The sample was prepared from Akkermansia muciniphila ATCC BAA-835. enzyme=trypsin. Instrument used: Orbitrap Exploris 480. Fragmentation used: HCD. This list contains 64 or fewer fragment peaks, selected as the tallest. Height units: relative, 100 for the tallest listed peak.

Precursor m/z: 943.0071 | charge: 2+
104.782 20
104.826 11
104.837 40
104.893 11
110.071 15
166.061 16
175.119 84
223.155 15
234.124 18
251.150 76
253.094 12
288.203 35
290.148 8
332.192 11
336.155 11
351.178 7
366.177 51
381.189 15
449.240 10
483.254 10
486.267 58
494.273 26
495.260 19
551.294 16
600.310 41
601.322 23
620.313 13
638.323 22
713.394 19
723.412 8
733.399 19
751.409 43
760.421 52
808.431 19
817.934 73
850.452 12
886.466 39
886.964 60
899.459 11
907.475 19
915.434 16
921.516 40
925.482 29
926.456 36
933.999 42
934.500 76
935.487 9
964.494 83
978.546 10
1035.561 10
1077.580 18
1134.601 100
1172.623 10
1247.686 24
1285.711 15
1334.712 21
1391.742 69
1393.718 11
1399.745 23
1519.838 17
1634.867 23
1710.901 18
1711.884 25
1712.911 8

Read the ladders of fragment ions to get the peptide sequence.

With a charge of 2+, the precursor at m/z 943.0071 amounts to 1884.000 Da as a neutral molecule.

y series, read from the C-terminus, beginning at water plus a proton (19.018):
y1 175.119: +156.101 = R
y2 290.148: +115.029 = D
y4 486.267: +196.119 = perhaps P + V (order unknown)
y5 600.310: +114.043 = N
y6 713.394: +113.084 = L/I
y7 850.452: +137.058 = H
y8 907.475: +57.023 = G
y9 964.494: +57.019 = G
y10 1077.580: +113.086 = L/I
y11 1134.601: +57.021 = G
y12 1247.686: +113.085 = L/I
y13 1334.712: +87.026 = S
y14 1391.742: +57.030 = G
y15 1519.838: +128.096 = K
y16 1634.867: +115.029 = D
Intact peptide (MH+) less the final y ion: 250.14 = perhaps H + L/I (order unknown)

Series: b; read from: N-terminus; start: a proton (1.007):
b2 251.150: +250.143 = perhaps H + L/I (order unknown)
b3 366.177: +115.027 = D
b4 494.273: +128.096 = K
b5 551.294: +57.021 = G
b6 638.323: +87.029 = S
b7 751.409: +113.086 = L/I
b8 808.431: +57.022 = G
b9 921.516: +113.085 = L/I
b10 978.546: +57.030 = G
b11 1035.561: +57.015 = G
b12 1172.623: +137.062 = H
b13 1285.711: +113.088 = L/I
b14 1399.745: +114.034 = N
b 1710.901: +311.156 = a gap, not read here
From the last b ion to the whole peptide (MH+ - H2O): 156.10 = R

From these steps alone: [250.143 Da]DKGSLGLGGHLN[196.119 Da]DR. L is written for L/I.

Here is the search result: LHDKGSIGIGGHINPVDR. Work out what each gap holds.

LH accounts for the 250.143 gap (calc. 250.143).
PV accounts for the 196.119 gap (calc. 196.121).
Calculated mass 1883.997 Da; observed 1884.000 Da.

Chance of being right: 99%
Peak identities: 110.071 is imm. H | 175.119 is y_1 | 223.155 is a_2 | 251.150 is b_2 | 253.094 is int. HD | 290.148 is y_2 | 366.177 is b_3 | 381.189 is int. HDK | 486.267 is y_4 | 494.273 is b_4 | 551.294 is b_5 | 600.310 is y_5 | 620.313 is b_6-H2O | 638.323 is b_6 | 713.394 is y_6 | 723.412 is a_7 | 733.399 is b_7-H2O | 751.409 is b_7 | 760.421 is y_15++ | 808.431 is b_8 | 817.934 is y_16++ | 850.452 is y_7 | 886.466 is y_17++ | 886.964 is y_17++ isotope | 907.475 is y_8 | 921.516 is b_9 | 933.999 is precursor-H2O++ | 934.500 is precursor-NH3++ | 964.494 is y_9 | 978.546 is b_10 | 1035.561 is b_11 | 1077.580 is y_10 | 1134.601 is y_11 | 1172.623 is b_12 | 1247.686 is y_12 | 1285.711 is b_13 | 1334.712 is y_13 | 1391.742 is y_14 | 1399.745 is b_14 | 1519.838 is y_15 | 1634.867 is y_16 | 1710.901 is b_17